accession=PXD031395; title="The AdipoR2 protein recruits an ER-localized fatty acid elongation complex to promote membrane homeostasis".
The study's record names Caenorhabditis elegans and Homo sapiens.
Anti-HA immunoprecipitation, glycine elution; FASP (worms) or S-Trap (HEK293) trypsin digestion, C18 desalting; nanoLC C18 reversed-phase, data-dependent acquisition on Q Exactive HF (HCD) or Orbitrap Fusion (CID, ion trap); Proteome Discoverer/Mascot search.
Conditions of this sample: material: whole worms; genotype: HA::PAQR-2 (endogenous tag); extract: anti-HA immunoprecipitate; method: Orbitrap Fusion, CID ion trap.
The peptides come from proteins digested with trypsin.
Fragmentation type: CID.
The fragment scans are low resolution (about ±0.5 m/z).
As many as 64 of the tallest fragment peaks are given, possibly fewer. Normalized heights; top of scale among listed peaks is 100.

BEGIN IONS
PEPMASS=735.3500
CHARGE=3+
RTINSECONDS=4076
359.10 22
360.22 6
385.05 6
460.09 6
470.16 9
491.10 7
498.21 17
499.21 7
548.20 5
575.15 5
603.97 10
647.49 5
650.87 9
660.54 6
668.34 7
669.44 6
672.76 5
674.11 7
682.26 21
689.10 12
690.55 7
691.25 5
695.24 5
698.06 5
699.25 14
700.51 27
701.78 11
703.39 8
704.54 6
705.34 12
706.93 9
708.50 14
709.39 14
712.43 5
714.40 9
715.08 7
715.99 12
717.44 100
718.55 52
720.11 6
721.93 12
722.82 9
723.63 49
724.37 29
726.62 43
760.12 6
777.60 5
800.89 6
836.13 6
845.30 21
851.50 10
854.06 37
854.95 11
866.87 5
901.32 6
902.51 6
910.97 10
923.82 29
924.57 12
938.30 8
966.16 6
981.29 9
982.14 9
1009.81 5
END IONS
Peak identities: 359.10 [y3], 360.22 [y3 iso1], 385.05 [b4], 460.09 [y4], 498.21 [b5], 499.21 [b5 iso1], 575.15 [y5], 854.06 [y16 2+], 923.82 [b18 2+], 938.30 [b9], 981.29 [y9]
Match: AALEIPDDLATIDGSM[Oxidation]DTPSR
ID confidence: 0.99
Elemental formula: C91H150N24O37S
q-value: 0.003
Source protein: Immunoglobulin domain and leucine-rich repeat-containing protein 2 (iglr-2, P34595)
Protein's organism: Caenorhabditis elegans
Order not fixed by the main ion series: A1-E4, P6-L9, A10-I12, D13-M16, P19-R21